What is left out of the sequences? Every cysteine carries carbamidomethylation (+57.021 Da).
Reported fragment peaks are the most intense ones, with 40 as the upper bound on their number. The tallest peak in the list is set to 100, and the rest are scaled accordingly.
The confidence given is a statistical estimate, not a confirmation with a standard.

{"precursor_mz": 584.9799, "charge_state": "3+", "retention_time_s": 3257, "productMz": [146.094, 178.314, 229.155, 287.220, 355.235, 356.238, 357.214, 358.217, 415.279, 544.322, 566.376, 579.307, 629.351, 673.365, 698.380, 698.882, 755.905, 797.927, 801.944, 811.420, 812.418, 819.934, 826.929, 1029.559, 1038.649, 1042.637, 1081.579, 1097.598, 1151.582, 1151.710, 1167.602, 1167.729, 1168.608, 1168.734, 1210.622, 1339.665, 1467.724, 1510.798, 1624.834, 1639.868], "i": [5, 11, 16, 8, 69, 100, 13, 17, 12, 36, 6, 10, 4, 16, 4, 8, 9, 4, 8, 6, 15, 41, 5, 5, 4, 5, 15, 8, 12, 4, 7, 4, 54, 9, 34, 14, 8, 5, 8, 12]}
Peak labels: 287.22: c2+; 415.28: c3+; 544.32: c4+; 579.31: prec-NH3+++; 673.37: c5+; 698.88: c11++; 755.91: c12++; 811.42: b13++; 812.42: z13++; 819.93: c13++; 1081.58: z9+; 1097.60: y9+; 1210.62: z10+; 1339.67: z11+; 1467.72: z12+; 1510.80: c12+; 1624.83: z13+H+
Proposed peptide: IRQEERLPIDENQL
Conf.: high
Modified residues: none
Calculated monoisotopic mass: 1751.9166 Da
Error: +0.7 ppm
Intensity explained: 40%
Backbone bonds with an ion: 8 of 13
Protein's organism: Homo sapiens
Neutral mass: 1751.918 Da
Order not shown by the fragments: R6-E11

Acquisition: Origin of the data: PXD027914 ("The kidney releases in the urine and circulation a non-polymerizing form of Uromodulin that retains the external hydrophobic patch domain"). The sample comes from Homo sapiens. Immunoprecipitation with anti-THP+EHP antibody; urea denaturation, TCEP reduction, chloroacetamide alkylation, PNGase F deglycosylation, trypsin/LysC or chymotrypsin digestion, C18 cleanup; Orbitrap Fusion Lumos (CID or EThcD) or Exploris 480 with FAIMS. Sample details: method: Orbitrap Fusion Lumos, chymotrypsin digest, EThcD. Proteolysis was carried out with chymotrypsin. Fragmentation type: EThcD.